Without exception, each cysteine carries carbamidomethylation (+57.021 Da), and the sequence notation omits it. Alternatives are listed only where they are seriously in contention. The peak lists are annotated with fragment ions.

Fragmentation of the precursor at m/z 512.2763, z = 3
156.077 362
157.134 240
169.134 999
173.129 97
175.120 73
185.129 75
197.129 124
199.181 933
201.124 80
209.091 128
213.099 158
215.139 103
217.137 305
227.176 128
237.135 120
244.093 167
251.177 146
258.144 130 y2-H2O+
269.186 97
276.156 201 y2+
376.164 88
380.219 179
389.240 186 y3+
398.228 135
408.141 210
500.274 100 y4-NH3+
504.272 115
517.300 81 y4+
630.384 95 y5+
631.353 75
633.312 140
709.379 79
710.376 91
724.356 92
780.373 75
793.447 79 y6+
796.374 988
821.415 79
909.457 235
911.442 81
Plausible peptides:
* KINEEQYIQLEK (90%)
PTMs: none; Formula: C68H111N17O23; Calculated mass: 1533.8039 Da; Precursor error: +2.1 ppm; Precursor neutral mass: 1533.807 Da; Residues whose order the peaks leave open: K1-Q6, E11-K12

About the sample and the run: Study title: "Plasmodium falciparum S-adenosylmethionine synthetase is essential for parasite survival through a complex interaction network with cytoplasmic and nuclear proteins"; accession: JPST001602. Recorded for this sample: organism: Plasmodium falciparum; strain: NF54; extract: streptavidin pull-down of biotinylated proteins; method: nanoLC-MS/MS Orbitrap Exploris 480 DDA positive mode. Enzymatic digestion was performed using trypsin. The spectra were recorded with HCD fragmentation.